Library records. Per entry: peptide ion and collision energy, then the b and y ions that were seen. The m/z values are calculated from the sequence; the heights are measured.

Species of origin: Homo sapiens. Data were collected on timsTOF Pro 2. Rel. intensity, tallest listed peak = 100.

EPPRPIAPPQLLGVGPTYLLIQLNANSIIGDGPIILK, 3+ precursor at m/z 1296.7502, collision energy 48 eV
640.439 44 y6
690.393 63 b6
733.430 100 b14²⁺
812.488 62 y8
858.483 79 b8
925.572 78 y9
1125.688 75 y11
1232.720 23 b23²⁺
1261.733 8 y24²⁺
1289.741 49 b24²⁺
1309.763 9 b12
1325.260 74 b25²⁺
1424.811 50 y14
1425.797 37 b27²⁺
1482.339 38 b28²⁺

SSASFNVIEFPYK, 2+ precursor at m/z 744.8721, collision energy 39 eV
246.108 56 b3
310.176 35 y2
333.140 35 b4
407.229 26 y3
480.209 36 b5
554.297 31 y4
594.252 52 b6
683.340 76 y5
693.320 56 b7
796.424 100 y6
806.404 29 b8
895.492 24 y7
935.447 35 b9
1009.535 87 y8
1156.604 44 y9
1243.636 19 y10
1314.673 21 y11
1401.705 23 y12

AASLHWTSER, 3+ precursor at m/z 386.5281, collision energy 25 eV
384.195 4 b7²⁺
391.194 74 y3
408.193 100 y6²⁺
480.257 9 b5
492.233 73 b9²⁺
492.241 96 y4
508.251 40 y8²⁺
543.770 42 y9²⁺
678.321 80 y5
815.379 38 y6
928.464 27 y7

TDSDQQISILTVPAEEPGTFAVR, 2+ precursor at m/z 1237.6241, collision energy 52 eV
419.141 45 b4
492.293 39 y4
547.199 54 b5
593.341 45 y5
650.362 16 y6
675.258 71 b6
747.415 82 y7
788.342 87 b7
875.374 87 b8
876.457 36 y8
988.458 32 b9
1005.500 49 y9
1076.537 18 y10
1101.542 61 b10
1173.590 100 y11
1202.590 21 b11
1272.658 20 y12
1301.658 46 b12
1373.706 32 y13
1469.748 5 b14
1486.790 41 y14
1598.791 16 b15
1599.874 16 y15
1686.906 44 y16

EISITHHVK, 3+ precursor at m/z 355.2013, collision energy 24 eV
243.134 100 b2
260.653 65 y4²⁺
311.177 72 y5²⁺
341.182 6 b6²⁺
367.719 72 y6²⁺
383.240 73 y3
409.711 6 b7²⁺
411.235 82 y7²⁺
520.299 67 y4
621.347 89 y5
681.357 35 b6
821.463 36 y7

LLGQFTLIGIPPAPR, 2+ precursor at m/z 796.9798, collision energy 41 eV
227.175 19 b2
272.172 6 y2
284.197 7 b3
343.209 7 y3
412.255 9 b4
440.262 5 y4
537.314 100 y5
559.324 11 b5
650.398 11 y6
660.372 15 b6
707.420 60 y7
773.456 10 b7
820.504 24 y8
886.540 14 b8
933.588 21 y9
943.561 8 b9
1034.636 14 y10
1056.645 7 b10
1181.704 4 y11
1309.763 5 y12
1366.784 4 y13
1479.868 5 y14

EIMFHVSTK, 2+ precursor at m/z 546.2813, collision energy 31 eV
434.261 65 y4
571.320 100 y5
658.302 48 b5
718.388 57 y6
849.429 60 y7

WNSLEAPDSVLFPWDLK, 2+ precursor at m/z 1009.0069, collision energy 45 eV
260.197 25 y2
301.130 32 b2
375.224 38 y3
388.162 18 b3
501.246 29 b4
630.288 38 b5
658.356 100 y5
701.325 21 b6
798.378 30 b7
805.424 21 y6
913.405 18 b8
918.508 25 y7
1017.577 30 y8
1099.505 37 b10
1104.609 27 y9
1212.589 21 b11
1316.688 35 y11
1359.658 25 b12
1387.726 18 y12
1516.768 11 y13

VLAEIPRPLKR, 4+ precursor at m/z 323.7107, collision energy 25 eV
383.756 100 y6²⁺
416.298 8 y3
440.298 66 y7²⁺
504.819 72 y8²⁺
513.351 77 y4
540.338 99 y9²⁺
766.505 45 y6

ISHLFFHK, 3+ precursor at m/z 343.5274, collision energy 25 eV
284.172 100 y2
338.182 60 b3
414.729 40 y6²⁺
431.240 30 y3
451.266 36 b4
458.245 62 y7²⁺
578.309 43 y4
691.393 68 y5

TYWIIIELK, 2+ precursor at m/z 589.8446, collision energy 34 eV
260.197 32 y2
389.239 28 y3
451.198 16 b3
502.324 26 y4
564.282 25 b4
615.408 100 y5
677.366 12 b5
728.492 68 y6
914.571 57 y7
1077.634 14 y8